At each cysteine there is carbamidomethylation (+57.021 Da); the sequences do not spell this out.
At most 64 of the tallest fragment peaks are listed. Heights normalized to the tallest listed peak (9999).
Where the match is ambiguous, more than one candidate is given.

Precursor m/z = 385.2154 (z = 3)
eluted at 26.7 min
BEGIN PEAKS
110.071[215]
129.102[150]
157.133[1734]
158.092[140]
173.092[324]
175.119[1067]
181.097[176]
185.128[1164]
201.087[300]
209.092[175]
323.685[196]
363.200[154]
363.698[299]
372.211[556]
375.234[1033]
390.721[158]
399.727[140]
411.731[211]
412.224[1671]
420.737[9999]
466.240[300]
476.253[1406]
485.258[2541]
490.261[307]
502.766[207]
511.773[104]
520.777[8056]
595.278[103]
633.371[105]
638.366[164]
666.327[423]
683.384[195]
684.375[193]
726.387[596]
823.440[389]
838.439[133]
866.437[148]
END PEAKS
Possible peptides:
- LAEPPRDSLR	near certain
Chemical formula: C49H84N16O16
Calculated monoisotopic mass: 1152.6251 Da
Precursor error: -0.6 ppm
Explained intensity: 93%
Bonds covered: 9 of 9
Protein: GPI-anchor transamidase component PIGT (PIGT, Q969N2)
Residues: 22-31
Taxon: Homo sapiens
Order not shown by the fragments: none
Assignments:
m/z 175.12: y1
m/z 375.23: y3
m/z 490.26: y4
m/z 323.69: y5^2+
m/z 372.21: y6^2+
m/z 420.74: y7^2+
m/z 485.26: y8^2+
m/z 520.78: y9^2+
m/z 185.13: b2
m/z 866.44: b8
m/z 158.09: y1-17
m/z 726.39: y6-17
m/z 363.70: y6-17^2+
m/z 823.44: y7-17
m/z 411.73: y7-18^2+
m/z 412.22: y7-17^2+
m/z 476.25: y8-18^2+
m/z 511.77: y9-18^2+
m/z 157.13: a2
m/z 838.44: a8
m/z 173.09: internal-AE-28
m/z 201.09: internal-AE
m/z 466.24: internal-PPRD

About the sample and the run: The biological source of the sample is Homo sapiens. Spectra were acquired by HCD fragmentation.